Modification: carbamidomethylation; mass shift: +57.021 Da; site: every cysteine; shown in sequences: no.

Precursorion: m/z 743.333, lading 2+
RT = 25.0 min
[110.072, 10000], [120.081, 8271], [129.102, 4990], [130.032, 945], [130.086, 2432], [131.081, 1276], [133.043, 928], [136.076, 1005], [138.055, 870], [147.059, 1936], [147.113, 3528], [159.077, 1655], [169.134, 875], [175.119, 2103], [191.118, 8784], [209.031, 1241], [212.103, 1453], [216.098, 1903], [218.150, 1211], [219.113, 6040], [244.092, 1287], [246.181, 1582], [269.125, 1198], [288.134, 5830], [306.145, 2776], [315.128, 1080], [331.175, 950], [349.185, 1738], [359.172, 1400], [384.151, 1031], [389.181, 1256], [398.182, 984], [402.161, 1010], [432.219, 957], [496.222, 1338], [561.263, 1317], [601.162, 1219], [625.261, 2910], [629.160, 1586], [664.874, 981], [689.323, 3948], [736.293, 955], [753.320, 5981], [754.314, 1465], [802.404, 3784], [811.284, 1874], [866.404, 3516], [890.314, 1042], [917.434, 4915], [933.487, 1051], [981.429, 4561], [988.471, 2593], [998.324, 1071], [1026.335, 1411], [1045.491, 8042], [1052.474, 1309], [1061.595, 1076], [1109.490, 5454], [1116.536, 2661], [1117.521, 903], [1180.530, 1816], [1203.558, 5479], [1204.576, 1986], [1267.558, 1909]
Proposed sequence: AFSAGADIQEM(ox)SSR
Posterior probability: 99%
Modifications: oxidation on M11
Chemical formula: C60H96N18O24S
Theoretical neutral mass: 1484.6566 Da
Backbone bonds with an ion: 11 of 13
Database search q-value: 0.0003
Protein: Probable enoyl-CoA hydratase, mitochondrial (M513_03598, A0A085MEA0)
Taxon: Trichuris suis
Order not fixed by the main ion series: A1-F2
Interpreted peaks: 120.081 = imm. F, 131.081 = internal SA-CO, 159.077 = internal SA, 175.119 = y1, 191.118 = a2, 216.098 = internal SAG, 219.113 = b2, 244.092 = internal GAD, 288.134 = b3-H2O, 306.145 = b3, 315.128 = internal AGAD, 331.175 = y3-H2O, 349.185 = y3, 359.172 = b4-H2O, 432.219 = y4-CH4SO, 496.222 = y4, 561.263 = y5-CH4SO, 625.261 = y5, 689.323 = y6-CH4SO, 736.293 = y6-NH3, 753.320 = y6, 802.404 = y7-CH4SO, 866.404 = y7, 917.434 = y8-CH4SO, 981.429 = y8, 988.471 = y9-CH4SO, 1045.491 = y10-CH4SO, 1052.474 = y9, 1109.490 = y10, 1116.536 = y11-CH4SO, 1180.530 = y11, 1203.558 = y12-CH4SO, 1267.558 = y12

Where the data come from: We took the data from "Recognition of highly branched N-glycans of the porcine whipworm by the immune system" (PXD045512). The analysed material came from Trichuris suis. Enzymatic digestion was performed using trypsin. Spectrometer: Q Exactive.